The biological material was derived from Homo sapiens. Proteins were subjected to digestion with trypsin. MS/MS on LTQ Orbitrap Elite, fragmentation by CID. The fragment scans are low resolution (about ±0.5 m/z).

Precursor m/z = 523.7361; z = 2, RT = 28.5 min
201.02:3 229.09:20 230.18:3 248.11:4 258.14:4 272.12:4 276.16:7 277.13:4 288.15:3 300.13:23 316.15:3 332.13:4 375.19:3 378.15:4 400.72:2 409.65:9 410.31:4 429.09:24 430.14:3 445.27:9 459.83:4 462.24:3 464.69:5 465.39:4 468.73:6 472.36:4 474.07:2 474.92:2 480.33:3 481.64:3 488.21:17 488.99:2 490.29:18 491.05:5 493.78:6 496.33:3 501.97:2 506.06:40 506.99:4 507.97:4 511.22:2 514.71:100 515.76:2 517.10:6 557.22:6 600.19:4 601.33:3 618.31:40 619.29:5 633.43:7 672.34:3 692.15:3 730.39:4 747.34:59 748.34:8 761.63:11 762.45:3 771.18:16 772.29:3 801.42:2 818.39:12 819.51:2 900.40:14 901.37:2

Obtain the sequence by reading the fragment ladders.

With m/z 523.7361 and charge 2+, the precursor has a neutral mass of 1045.458 Da.

We read the y series from the C-terminus, starting from water plus a proton (19.018):
y2 276.16: +257.14 = a gap consistent with A + W, or C(+57.02) + P, or E + K/Q, or R + T
y3 375.19: +99.03 = V
y4 490.29: +115.10 = D
y5 618.31: +128.02 = K/Q
y6 747.34: +129.03 = E
y7 818.39: +71.05 = A
How far from the last y ion to MH+? 228.07 = a gap consistent with D + L/I, or E + V, or M + P, or N + N

b series from the N-terminal end, starting value H+ (1.007):
b2 229.09: +228.08 = a gap consistent with D + L/I, or E + V, or M + P, or N + N
b3 300.13: +71.04 = A
b4 429.09: +128.96 = E
b5 557.22: +128.13 = K/Q
b6 672.34: +115.12 = D
b7 771.18: +98.84 = V
b8 900.40: +129.22 = E
The whole peptide (MH+ - H2O) lies 128.05 above the last b ion, matching K/Q

Sequence with mass gaps: [gap 228.08]AE(K/Q)DVE(K/Q).

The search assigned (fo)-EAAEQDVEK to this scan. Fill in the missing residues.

(fo)-EA weighs 228.075, for the gap of 228.08.
Peptide mass: 1045.456 Da (calculated).

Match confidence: 90%
Peak annotations: 201.02 a2, 229.09 b2, 258.14 y2-H2O, 272.12 a3, 276.16 y2, 300.13 b3, 375.19 y3, 409.65 y7^2+, 429.09 b4, 430.14 b4 13C, 445.27 y8^2+, 490.29 y4, 514.71 precursor-H2O^2+, 557.22 b5, 618.31 y5, 619.29 y5 13C, 672.34 b6, 730.39 y6-NH3, 747.34 y6, 748.34 y6 13C, 771.18 b7, 772.29 b7 13C, 801.42 y7-NH3, 818.39 y7, 819.51 y7 13C, 900.40 b8, 901.37 b8 13C